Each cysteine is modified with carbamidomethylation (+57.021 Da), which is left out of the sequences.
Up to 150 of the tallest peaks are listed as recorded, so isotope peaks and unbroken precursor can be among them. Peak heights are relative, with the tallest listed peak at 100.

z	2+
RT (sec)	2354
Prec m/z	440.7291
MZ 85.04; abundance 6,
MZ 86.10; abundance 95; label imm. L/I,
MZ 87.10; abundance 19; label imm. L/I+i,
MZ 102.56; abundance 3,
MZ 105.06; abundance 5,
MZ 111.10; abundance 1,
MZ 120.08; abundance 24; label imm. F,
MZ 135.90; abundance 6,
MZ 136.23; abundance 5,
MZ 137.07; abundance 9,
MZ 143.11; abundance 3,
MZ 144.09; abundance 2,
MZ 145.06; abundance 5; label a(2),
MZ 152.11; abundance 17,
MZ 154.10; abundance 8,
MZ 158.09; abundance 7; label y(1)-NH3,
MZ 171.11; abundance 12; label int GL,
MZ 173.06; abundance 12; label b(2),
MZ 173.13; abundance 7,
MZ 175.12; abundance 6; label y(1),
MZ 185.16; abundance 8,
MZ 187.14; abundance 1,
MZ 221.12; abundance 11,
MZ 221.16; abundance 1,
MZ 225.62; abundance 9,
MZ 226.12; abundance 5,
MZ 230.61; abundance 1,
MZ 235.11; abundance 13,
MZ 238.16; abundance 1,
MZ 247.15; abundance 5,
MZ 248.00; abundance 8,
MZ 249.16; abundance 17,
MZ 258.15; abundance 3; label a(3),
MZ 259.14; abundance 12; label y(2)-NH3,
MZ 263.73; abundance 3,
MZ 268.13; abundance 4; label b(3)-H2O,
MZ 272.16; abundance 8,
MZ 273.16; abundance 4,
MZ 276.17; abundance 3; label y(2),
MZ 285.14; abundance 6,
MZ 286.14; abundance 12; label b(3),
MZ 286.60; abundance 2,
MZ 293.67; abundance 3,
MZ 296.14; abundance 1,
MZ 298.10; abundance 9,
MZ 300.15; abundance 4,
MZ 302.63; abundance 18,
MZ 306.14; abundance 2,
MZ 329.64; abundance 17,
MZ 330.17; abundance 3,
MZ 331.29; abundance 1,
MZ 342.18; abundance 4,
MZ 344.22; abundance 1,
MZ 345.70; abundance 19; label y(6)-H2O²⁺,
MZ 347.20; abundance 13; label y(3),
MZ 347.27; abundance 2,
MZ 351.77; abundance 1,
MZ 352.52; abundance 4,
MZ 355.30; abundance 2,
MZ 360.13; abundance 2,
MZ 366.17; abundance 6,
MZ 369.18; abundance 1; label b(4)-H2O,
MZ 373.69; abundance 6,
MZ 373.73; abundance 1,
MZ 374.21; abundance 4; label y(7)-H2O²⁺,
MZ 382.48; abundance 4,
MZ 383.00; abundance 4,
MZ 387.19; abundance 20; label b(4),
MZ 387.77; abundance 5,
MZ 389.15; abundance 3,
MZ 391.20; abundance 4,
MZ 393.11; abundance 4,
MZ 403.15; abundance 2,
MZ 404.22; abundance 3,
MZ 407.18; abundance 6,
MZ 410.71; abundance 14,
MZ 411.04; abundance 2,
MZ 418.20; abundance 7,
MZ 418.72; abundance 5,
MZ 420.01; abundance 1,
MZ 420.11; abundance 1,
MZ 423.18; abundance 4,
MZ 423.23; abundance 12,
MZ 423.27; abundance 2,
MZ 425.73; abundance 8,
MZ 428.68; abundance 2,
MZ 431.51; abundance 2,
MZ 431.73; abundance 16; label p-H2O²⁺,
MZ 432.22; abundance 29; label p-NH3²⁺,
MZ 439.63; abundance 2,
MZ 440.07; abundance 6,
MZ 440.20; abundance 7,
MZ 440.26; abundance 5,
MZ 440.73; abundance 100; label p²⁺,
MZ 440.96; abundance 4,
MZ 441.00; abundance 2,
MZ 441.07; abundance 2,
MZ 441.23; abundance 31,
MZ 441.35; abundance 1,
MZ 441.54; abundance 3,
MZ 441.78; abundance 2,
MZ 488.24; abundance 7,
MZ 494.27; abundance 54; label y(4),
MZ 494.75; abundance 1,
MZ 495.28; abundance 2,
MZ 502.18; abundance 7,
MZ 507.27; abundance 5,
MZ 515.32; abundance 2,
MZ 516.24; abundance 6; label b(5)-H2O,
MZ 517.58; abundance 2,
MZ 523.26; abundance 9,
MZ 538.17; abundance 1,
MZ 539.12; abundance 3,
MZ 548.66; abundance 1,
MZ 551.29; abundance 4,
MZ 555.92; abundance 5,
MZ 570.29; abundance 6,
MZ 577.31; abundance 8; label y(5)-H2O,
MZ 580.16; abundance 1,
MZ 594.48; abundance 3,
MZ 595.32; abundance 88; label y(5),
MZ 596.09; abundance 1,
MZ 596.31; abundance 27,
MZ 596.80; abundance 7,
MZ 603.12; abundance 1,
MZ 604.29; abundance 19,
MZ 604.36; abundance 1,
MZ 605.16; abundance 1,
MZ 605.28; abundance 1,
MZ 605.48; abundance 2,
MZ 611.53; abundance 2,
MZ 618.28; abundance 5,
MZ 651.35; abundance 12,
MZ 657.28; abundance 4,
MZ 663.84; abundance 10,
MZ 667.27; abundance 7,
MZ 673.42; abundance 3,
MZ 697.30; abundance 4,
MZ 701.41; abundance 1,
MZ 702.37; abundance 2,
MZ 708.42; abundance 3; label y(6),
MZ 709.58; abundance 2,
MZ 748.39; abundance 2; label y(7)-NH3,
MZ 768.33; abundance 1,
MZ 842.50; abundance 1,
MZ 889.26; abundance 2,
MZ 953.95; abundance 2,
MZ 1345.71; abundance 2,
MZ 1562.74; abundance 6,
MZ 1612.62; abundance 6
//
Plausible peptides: {"DGLTFATR": "high, 99%"}
Elemental formula: C38H61N11O13 | Calculated monoisotopic mass: 879.4450 Da | Backbone bonds with an ion: 6 of 7 | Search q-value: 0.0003 | Observed mass: 879.444 Da

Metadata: Biological source: Morus alba. Digestion protease: trypsin. Which instrument and fragmentation? 6550 iFunnel Q-TOF LC/MS and CID.